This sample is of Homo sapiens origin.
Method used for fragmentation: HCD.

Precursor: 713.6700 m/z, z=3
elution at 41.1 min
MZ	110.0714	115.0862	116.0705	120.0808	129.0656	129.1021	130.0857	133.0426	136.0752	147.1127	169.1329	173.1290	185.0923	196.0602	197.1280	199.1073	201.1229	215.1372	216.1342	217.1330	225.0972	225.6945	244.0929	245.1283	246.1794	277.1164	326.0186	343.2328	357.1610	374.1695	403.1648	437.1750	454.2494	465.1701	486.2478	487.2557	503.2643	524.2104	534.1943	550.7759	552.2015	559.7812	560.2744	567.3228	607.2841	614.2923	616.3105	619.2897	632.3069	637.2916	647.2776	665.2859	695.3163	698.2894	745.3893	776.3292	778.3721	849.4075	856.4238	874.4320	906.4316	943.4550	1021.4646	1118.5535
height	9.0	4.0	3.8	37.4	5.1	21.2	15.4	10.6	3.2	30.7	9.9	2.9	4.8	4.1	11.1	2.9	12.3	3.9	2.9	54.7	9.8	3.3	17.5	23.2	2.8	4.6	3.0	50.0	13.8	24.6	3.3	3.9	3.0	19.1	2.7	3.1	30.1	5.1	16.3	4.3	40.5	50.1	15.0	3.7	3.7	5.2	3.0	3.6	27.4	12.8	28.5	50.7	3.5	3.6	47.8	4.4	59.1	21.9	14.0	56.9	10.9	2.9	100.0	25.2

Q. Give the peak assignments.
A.
ion	m/z
immonium H	110.0714
immonium F	120.0808
int. AG	129.0656
y1-H2O+	129.1021
y1-NH3+	130.0857
immonium C(cam)	133.0426
y1+	147.1127
int. PV-CO	169.1329
int. SI-CO	173.1290
int. PV	197.1280
int. SI	201.1229
int. PF-CO	217.1330
int. HS	225.0972
int. AGD	244.0929
int. PF	245.1283
y2+	246.1794
int. FE	277.1164
y3+	343.2328
int. C[Carbamidomethyl]PV	357.1610
int. PFE	374.1695
int. LEC[Carbamidomethyl]	403.1648
a4+	437.1750
b4+	465.1701
int. PFEL	487.2557
y4+	503.2643
a5+	524.2104
b5-H2O+	534.1943
y9-H2O++	550.7759
b5+	552.2015
y9++	559.7812
y5-H2O+	614.2923
y5+	632.3069
y11-NH3++	637.2916
b6-H2O+	647.2776
b6+	665.2859
y6+	745.3893
int. PFELEC[Carbamidomethyl]	776.3292
b7+	778.3721
b8+	849.4075
y7-H2O+	856.4238
y7+	874.4320
b9+	906.4316
b10+	1021.4646
y9+	1118.5535

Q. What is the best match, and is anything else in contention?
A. [Gln->pyro-Glu]-QSEHSILAGDPFELEC[Carbamidomethyl]PVK
Confidence: very likely, 90%

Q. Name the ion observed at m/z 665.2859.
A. The ion b6+ accounts for m/z 665.2859: the first 6 residues (QSEHSI), charge 1+.

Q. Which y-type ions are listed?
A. y1, y2, y3, y4, y5, y6, y7 and y9.

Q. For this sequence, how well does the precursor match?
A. The calculated m/z is 713.6736, so the error is -5.1 ppm.